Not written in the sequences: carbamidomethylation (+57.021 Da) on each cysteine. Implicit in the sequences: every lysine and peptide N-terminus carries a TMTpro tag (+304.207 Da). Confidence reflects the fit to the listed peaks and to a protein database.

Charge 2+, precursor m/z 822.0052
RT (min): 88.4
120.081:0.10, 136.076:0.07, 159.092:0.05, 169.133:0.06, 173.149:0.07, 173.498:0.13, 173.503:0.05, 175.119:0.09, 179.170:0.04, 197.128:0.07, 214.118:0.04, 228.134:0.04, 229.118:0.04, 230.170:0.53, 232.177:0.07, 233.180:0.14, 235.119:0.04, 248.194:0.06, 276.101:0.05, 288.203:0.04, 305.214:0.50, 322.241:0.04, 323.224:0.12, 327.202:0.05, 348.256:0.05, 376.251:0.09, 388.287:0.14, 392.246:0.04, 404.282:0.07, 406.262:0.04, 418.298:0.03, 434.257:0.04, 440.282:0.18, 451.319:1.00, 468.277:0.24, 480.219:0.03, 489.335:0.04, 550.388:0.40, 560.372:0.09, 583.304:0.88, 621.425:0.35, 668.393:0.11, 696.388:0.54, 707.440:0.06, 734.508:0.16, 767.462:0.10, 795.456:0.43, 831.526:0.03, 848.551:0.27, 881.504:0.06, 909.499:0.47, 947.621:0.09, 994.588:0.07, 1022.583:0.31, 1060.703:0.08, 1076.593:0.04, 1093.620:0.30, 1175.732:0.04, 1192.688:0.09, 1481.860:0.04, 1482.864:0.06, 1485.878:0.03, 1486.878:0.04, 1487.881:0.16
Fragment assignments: y1 (451.319), y2 (550.388), y3 (621.425), y4 (734.508), y5 (848.551), y6 (947.621), y7 (1060.703), y8 (1175.732), b1 (468.277), b2 (583.304), b3 (696.388), b4 (795.456), b5 (909.499), b6 (1022.583), b7 (1093.620), b8 (1192.688), y5-NH3 (831.526), b7-NH3 (1076.593), a1 (440.282), a3 (668.393), a4 (767.462), a5 (881.504), a6 (994.588), int VN (214.118), int NL (228.134), int DL (229.118), int LVN (327.202), immonium Y (136.076), whole tag (305.214)
Candidates:
1. YDLVNLAVK: almost certain
Mods: only the fixed ones
Formula: C64[13C]14H129N13[15N]4O20
Theoretical neutral mass: 1641.9951 Da
Mass error: +0.5 ppm
Intensity explained: 71%
From protein: Metalloreductase STEAP3 (Steap3, Q5RKL5)
Location: 331-339
Taxon: Rattus norvegicus

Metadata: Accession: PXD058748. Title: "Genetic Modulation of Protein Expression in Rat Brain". The sample material stems from Rattus norvegicus. Recorded for this sample: material: whole brain. Proteolysis: trypsin. Peptides were fragmented with HCD and the spectra were recorded on Orbitrap Fusion.